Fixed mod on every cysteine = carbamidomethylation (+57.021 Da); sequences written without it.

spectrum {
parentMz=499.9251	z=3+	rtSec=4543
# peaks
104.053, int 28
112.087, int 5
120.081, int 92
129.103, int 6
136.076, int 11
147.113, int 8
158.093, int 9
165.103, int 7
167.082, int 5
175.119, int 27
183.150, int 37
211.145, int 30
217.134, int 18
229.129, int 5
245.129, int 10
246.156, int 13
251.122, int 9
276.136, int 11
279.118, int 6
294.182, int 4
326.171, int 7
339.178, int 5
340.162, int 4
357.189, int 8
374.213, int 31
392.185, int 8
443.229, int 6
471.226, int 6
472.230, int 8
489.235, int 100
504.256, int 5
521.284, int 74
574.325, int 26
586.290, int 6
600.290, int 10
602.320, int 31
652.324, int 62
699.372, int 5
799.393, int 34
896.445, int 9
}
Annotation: 104.05 is M immonium, 112.09 is R-NH3 immonium, 120.08 is F immonium, 136.08 is Y immonium, 158.09 is y1-NH3, 175.12 is y1, 183.15 is a2, 211.15 is b2, 217.13 is internal PF-CO, 229.13 is y2-NH3, 245.13 is internal PF, 246.16 is y2, 251.12 is internal FM-CO, 276.14 is internal FQ, 279.12 is internal FM, 326.17 is internal DIP, 357.19 is y3-NH3, 392.19 is internal LYD, 471.23 is b4-H2O, 489.24 is b4, 504.26 is y4-NH3, 521.28 is y4, 574.33 is a5, 602.32 is b5, 652.32 is y5, 699.37 is b6, 799.39 is y6, 896.45 is y7
Putative peptide: PLYDIPFMFQAR
Confidence: 0.99
Molecular formula: C72H104N16O17S
Calculated monoisotopic mass: 1496.7486 Da
Share of listed intensity explained: 87%
Bonds covered: 8 of 11
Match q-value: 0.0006
Neutral mass: 1496.753 Da

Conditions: Protease: trypsin. The experiment used HCD for fragmentation.